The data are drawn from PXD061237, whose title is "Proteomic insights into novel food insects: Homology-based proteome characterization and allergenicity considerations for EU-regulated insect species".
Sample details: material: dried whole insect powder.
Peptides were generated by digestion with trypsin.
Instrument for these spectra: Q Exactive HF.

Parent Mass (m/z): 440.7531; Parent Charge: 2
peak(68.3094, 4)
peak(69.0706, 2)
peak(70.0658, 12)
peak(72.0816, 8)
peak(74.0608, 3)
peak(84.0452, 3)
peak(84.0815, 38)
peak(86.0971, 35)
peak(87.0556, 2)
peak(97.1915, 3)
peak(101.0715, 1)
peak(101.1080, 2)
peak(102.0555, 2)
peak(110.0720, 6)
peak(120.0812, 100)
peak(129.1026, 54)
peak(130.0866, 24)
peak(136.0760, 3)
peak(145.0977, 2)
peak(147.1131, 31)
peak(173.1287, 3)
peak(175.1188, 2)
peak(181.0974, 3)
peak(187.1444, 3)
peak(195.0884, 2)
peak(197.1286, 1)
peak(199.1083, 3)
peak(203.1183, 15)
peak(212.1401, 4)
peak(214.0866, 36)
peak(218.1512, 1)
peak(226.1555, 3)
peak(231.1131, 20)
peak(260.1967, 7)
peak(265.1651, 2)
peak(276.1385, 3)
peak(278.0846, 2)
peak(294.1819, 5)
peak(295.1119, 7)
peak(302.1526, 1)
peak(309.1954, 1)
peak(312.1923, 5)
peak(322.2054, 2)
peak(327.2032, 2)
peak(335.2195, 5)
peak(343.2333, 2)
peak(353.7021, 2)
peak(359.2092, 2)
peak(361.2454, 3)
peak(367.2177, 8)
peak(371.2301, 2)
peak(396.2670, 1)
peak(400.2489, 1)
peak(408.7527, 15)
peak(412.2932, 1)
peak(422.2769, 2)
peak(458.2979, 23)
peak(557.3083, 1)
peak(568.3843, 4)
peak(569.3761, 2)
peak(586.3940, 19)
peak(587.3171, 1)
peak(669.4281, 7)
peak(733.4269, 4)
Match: FM(ox)KPTLK
Match confidence: high, 99%
Modifications: oxidation on M2
Molecular formula: C41H69N9O10S
Calculated mass: 879.4888 Da
Error: +3.2 ppm
Matched intensity: 79%
Bonds covered: 6 of 6
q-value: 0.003
From protein: Troponin I (TpnI, A0A7D5FIJ8)
Location: 138-144
Annotated peaks: {"F immonium": 120.0812, "y1-H2O": 129.1026, "K-NH3 immonium": 84.0815, "L/I immonium": 86.0971, "y1": 147.1131, "y1-NH3": 130.0866, "y4": 458.2979, "b2-CH4SO": 231.1131, "y5": 586.3940, "precursor-CH4SO++": 408.7527, "P immonium": 70.0658, "y6++": 367.2177, "y2": 260.1967, "y6-CH4SO": 669.4281, "b2": 295.1119, "internal PTL-H2O": 294.1819, "y6-CH4SO++": 335.2195, "internal PTL": 312.1923, "y6": 733.4269, "y5-H2O": 568.3843, "internal PT": 199.1083, "internal KP": 226.1555, "y3": 361.2454, "internal PT-H2O": 181.0974, "internal M(ox)K": 276.1385, "T immonium": 74.0608, "K immonium": 101.1080, "internal KPT": 327.2032, "y3-H2O": 343.2333, "b3-CH4SO": 359.2092, "internal KPT-H2O": 309.1954, "b5-CH4SO": 557.3083, "b5-H2O++": 302.1526}